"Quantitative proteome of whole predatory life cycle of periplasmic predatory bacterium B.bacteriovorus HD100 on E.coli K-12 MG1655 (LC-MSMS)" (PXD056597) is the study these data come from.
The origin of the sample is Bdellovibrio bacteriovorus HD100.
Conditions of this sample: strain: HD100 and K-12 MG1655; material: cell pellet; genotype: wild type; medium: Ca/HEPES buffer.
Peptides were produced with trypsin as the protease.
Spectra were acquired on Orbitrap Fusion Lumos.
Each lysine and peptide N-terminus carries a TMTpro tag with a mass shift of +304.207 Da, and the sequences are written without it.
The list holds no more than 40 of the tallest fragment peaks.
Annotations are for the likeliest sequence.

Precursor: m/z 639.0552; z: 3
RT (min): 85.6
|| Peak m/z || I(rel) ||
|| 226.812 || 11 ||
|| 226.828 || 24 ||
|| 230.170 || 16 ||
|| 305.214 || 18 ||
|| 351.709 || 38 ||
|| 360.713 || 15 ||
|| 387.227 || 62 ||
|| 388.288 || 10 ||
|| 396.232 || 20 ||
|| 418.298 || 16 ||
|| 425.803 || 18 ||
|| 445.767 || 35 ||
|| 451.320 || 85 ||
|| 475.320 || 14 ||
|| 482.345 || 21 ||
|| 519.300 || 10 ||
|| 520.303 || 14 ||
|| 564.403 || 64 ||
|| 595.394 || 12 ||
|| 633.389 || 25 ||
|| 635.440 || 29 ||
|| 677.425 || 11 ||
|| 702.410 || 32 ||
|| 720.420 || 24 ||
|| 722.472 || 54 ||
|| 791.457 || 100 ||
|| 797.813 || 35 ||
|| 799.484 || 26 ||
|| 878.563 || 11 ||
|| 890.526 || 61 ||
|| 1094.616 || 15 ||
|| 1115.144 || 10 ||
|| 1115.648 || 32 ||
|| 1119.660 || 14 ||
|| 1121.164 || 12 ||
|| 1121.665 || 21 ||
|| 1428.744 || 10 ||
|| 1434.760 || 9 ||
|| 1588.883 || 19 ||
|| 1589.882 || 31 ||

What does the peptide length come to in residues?
14 residues.

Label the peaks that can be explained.
451.320 [y1 +K] | 564.403 [y2 +L] | 635.440 [y3 +A] | 722.472 [y4 +S] | 878.563 [y6 +GV] | 520.303 [b3 +ASG] | 633.389 [b4 +L] | 720.420 [b5 +S] | 791.457 [b6 +A] | 890.526 [b7 +V] | 1094.616 [b9 +FG] | 702.410 [b5-H2O] | 305.214 [tag ion]

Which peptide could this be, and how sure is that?
ASGLSAVFGVSALK, very high